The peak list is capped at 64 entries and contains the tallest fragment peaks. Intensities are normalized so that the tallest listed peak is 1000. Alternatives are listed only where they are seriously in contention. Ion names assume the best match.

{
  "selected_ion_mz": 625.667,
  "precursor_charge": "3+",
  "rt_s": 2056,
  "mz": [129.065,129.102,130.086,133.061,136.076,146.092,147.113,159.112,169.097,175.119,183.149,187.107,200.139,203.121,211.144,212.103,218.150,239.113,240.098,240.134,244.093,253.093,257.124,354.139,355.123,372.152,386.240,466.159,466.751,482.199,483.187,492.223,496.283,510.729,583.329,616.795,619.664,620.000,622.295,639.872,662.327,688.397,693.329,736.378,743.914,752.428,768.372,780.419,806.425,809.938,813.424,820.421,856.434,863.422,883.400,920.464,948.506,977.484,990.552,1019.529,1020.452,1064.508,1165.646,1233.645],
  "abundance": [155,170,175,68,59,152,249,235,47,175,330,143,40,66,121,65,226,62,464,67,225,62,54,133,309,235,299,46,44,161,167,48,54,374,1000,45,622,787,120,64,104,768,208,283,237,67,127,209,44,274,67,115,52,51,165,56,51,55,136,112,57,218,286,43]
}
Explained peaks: 147.113: y(1), 218.150: y(2), 386.240: y(4), 813.424: y(8), 1165.646: y(11), 583.329: y(11)^2, 639.872: y(12)^2, 688.397: y(13)^2, 752.428: y(14)^2, 809.938: y(15)^2, 257.124: b(2), 372.152: b(3), 129.102: y(1)-H2O, 130.086: y(1)-NH3, 200.139: y(2)-H2O, 743.914: y(14)-NH3^2, 239.113: b(2)-H2O, 240.098: b(2)-NH3, 354.139: b(3)-H2O, 355.123: b(3)-NH3, 482.199: b(4)-H2O, 483.187: b(4)-NH3, 736.378: b(13)-H2O^2, 820.421: b(15)-H2O^2, 856.434: b(16)-NH3^2, 619.664: prec-H2O^3, 169.097: int. PA, 183.149: int. PI-CO, 211.144: int. PI, 240.134: int. PAA, 244.093: int. QD, 620.000: prec-H2O^3 13C
Assignment: QQDQPIPVRPMAQPAAK, 0.99
Monoisotopic mass: 1873.9833 Da | Intensity explained: 70% | Bonds covered: 9 of 16 | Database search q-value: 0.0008 | From protein: Capsule polysaccharide export protein-like protein (Pden_2126, A1B3X4) | Protein positions: 230-246 | Protein's organism: Paracoccus denitrificans | Residues the ladder does not order: P7-R9, P10-Q13, P14-A15

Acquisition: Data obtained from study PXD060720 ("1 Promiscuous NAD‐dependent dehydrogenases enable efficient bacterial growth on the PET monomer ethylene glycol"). The sample under study is from Paracoccus denitrificans SD1. Conditions of this sample: material: cells. Proteolysis was carried out with trypsin. The peptide ions were fragmented by HCD; the mass spectrometer was Orbitrap Exploris 480.